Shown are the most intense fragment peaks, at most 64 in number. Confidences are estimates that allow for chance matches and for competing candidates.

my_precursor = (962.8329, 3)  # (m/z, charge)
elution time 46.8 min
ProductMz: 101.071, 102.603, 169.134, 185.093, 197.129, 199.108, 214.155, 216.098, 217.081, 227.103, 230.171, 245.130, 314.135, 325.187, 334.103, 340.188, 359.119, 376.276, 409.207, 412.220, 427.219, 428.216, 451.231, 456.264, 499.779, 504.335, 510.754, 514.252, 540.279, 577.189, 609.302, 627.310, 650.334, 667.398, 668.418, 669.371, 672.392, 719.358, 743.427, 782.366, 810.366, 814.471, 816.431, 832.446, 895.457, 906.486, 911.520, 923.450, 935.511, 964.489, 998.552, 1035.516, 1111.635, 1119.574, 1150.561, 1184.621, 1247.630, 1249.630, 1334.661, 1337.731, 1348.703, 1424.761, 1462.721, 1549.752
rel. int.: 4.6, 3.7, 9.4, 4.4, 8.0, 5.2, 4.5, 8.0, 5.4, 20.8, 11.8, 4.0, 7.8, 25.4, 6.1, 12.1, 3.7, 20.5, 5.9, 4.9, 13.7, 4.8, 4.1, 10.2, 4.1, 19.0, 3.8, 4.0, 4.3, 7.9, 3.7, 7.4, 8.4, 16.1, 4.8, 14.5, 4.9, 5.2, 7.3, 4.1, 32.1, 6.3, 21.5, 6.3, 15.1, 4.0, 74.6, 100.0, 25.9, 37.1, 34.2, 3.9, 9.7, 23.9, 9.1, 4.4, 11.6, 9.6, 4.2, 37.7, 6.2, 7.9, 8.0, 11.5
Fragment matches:
* 376.276 = y1
* 504.335 = y2
* 667.398 = y3
* 814.471 = y4
* 911.520 = y5
* 456.264 = y5^2
* 998.552 = y6
* 499.779 = y6^2
* 1111.635 = y7
* 1337.731 = y9
* 669.371 = y9^2
* 1424.761 = y10
* 650.334 = b3
* 810.366 = b4
* 923.450 = b5
* 1119.574 = b7
* 1247.630 = b8
* 1334.661 = b9
* 1462.721 = b11
* 1549.752 = b12
* 782.366 = a4
* 895.457 = a5
* 169.134 = int PV-CO
* 185.093 = int SP
* 197.129 = int PV
* 199.108 = int PE-CO
* 216.098 = int QS
* 227.103 = int PE
* 245.130 = int PF
* 314.135 = int SPE
* 325.187 = int PVQ
* 340.188 = int PEL
* 412.220 = int PVQS
* 427.219 = int SPEL
* 540.279 = int PVQSGA
* 101.071 = Q immonium
* 230.171 = tag ion
First choice: [TMT6plex]-YQEC[Carbamidomethyl]IPVQSGASPELSPFYQK[TMT6plex] (99%)
PTMs: a TMT 6/10/11-plex tag on the N-terminus, carbamidomethylation on C4 and a TMT 6/10/11-plex tag on K21; Molecular formula: C125[13C]8H202N28[15N]2O39S; Theoretical neutral mass: 2885.4675 Da; Mass error: +3.2 ppm; Matched intensity: 74%; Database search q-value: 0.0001

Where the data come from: The sample under study is from Rattus norvegicus. Conditions of this sample: material: adenohypophysis; multiplexed conditions: negative control and GnRH (gonadorelin) treated. Proteolysis: trypsin. Setup: Q Exactive HF, HCD.